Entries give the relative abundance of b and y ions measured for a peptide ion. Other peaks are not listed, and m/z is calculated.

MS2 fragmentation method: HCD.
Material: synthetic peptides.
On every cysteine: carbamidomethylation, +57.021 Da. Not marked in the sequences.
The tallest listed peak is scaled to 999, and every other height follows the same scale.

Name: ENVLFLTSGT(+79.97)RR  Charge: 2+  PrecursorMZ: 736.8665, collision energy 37
175.119 360 y1+
244.093 999 b2+
331.220 70 y2+
343.161 849 b3+
456.245 130 b4+
512.234 10 y3+
603.314 50 b5+
656.288 30 y5+
757.335 70 y6+
870.419 70 y7+
1017.488 80 y8+
1130.572 30 y9+

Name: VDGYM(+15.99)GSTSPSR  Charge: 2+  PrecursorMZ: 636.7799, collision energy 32
175.119 40 y1+
215.103 110 b2+
262.151 20 y2+
272.124 190 b3+
359.204 240 y3+
419.690 140 y8++
435.187 50 b4+
446.236 170 y4+
501.221 60 y9++
529.732 30 y10++
547.283 210 y5+
582.223 30 b5+
587.246 40 y11++
634.315 180 y6+
691.337 999 y7+
838.372 440 y8+
1001.436 30 y9+
1058.457 110 y10+
1173.484 70 y11+

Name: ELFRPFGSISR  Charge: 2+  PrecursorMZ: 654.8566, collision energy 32
175.119 350 y1+
243.134 170 b2+
262.151 70 y2+
375.235 20 y3+
382.208 100 y7++
390.202 10 b3+
460.259 40 y8++
462.267 30 y4+
467.743 10 b8++
519.289 90 y5+
533.793 70 y9++
546.303 220 b4+
567.801 10 b10++
590.335 350 y10++
666.357 70 y6+
763.410 999 y7+
790.425 20 b6+
847.446 30 b7+
934.478 150 b8+
1047.562 110 b9+
1134.594 120 b10+

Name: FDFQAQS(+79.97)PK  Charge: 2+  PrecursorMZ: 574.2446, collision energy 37
147.113 330 y1+
244.166 999 y2+
263.103 989 b2+
410.171 90 b3+
411.164 240 y3+
539.223 30 y4+
610.260 749 y5+
738.318 50 y6+
885.387 320 y7+
1000.414 120 y8+

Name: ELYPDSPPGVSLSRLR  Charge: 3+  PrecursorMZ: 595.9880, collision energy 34
175.119 50 y1+
243.134 230 b2+
406.197 10 b3+
444.275 10 y8++
492.801 120 y9++
541.327 340 y10++
584.844 999 y11++
642.357 260 y12++
690.883 839 y13++
731.452 20 y6+
772.415 110 y14++
887.542 10 y8+
984.595 50 y9+

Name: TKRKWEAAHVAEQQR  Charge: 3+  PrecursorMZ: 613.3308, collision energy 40
175.119 140 y1+
230.150 20 b2+
303.178 30 y2+
386.251 40 b3+
415.238 20 b6++
431.236 150 y3+
434.225 130 y7++
450.756 40 b7++
469.744 20 y8++
486.275 60 b8++
514.346 20 b4+
554.804 410 b9++
560.279 160 y4+
604.338 100 b10++
631.316 999 y5+
639.857 30 b11++
700.425 10 b5+
704.378 30 b12++
730.384 669 y6+
768.408 10 b13++
829.468 70 b6+
867.443 130 y7+
900.505 80 b7+
938.480 40 y8+
971.542 160 b8+
1009.517 20 y9+
1108.601 20 b9+
1138.560 10 y10+

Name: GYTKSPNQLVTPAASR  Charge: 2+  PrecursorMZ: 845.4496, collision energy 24
221.092 60 b2+
262.151 40 y2+
322.140 160 b3+
333.188 40 y3+
450.235 180 b4+
501.278 300 y5+
537.267 400 b5+
577.320 80 y11++
602.326 360 y6+
620.836 130 y12++
684.883 220 y13++
701.394 170 y7+
735.407 240 y14++
942.537 40 y9+
1088.573 130 b10+
1153.632 999 y11+
1189.621 130 b11+
1240.664 609 y12+